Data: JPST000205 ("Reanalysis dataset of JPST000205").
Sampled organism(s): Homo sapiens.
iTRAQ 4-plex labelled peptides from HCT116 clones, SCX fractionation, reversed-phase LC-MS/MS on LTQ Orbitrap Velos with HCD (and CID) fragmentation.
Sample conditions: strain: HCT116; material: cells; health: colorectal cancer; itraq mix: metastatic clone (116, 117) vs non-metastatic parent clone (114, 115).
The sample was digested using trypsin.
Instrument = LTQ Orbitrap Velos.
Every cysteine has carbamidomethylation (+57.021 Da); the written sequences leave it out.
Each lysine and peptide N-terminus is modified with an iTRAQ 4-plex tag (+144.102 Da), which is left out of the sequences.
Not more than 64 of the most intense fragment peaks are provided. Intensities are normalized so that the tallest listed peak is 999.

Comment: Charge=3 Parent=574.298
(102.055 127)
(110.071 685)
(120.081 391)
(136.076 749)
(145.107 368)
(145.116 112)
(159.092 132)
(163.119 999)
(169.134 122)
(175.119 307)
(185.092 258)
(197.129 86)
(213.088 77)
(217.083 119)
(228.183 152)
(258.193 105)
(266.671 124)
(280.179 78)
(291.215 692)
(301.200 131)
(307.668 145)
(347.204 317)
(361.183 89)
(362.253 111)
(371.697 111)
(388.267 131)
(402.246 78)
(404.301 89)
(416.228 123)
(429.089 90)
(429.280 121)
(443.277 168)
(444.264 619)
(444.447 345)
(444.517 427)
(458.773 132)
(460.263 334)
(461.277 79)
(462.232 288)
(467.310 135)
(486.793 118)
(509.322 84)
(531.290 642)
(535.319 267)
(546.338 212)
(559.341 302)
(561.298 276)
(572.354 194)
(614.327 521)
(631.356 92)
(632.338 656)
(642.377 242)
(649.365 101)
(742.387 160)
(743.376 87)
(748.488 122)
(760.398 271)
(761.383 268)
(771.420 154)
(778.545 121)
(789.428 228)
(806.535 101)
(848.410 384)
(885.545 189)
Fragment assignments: 175.119: y1 +R; 347.204: y3 +AT; 462.232: y4 +D; 561.298: y5 +V; 761.383: y7 +EA; 848.410: y8 +S; 361.183: b2 +DT; 531.290: b4 +VA; 632.338: b5 +T; 760.398: b6 +Q; 307.668: y6-H2O^2+; 614.327: b5-H2O; 742.387: b6-H2O; 743.376: b6-NH3; 102.055: E immonium
Match: DTVATQLSEAVDATR
Assignment confidence: 0.99
Formula: C68[13C]3H121N20[15N]O28; Monoisotopic mass: 1719.8761 Da; Share of listed intensity explained: 29%; Protein match: Perilipin-3 (PLIN3, O60664); Position in protein: 141-155; Organism: Homo sapiens; Residues the ladder does not order: D1-T2, V3-A4, E9-A10, A13-T14